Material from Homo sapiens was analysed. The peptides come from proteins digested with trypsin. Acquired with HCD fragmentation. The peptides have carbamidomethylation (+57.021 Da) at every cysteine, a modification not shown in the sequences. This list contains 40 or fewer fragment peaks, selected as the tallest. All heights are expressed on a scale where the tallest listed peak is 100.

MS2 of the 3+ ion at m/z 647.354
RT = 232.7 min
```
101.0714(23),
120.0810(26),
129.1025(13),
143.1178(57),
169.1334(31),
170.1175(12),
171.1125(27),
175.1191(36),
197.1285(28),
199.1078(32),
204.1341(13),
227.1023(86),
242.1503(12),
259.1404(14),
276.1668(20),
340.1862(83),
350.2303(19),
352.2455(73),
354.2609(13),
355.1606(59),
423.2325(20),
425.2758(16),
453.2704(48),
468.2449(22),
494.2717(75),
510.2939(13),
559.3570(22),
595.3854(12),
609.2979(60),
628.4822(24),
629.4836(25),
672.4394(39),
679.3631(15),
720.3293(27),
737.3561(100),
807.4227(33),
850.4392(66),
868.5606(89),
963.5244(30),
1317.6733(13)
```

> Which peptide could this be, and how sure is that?
GLPELLPEQLLQDAFTR
Conf.: 99%

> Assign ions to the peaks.
101.0714 [Q immonium], 120.0810 [F immonium], 143.1178 [a2], 171.1125 [b2], 175.1191 [y1], 199.1078 [internal PE-CO], 227.1023 [internal PE], 242.1503 [internal QL], 259.1404 [y2-NH3], 276.1668 [y2], 340.1862 [internal LPE], 355.1606 [internal PEQ], 423.2325 [y3], 453.2704 [internal LPEL], 468.2449 [internal LPEQ], 494.2717 [y4], 510.2939 [b5], 609.2979 [y5], 679.3631 [internal PELLPE], 720.3293 [y6-NH3], 737.3561 [y6], 850.4392 [y7], 963.5244 [y8], 1317.6733 [y11]

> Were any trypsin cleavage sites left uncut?
None were missed.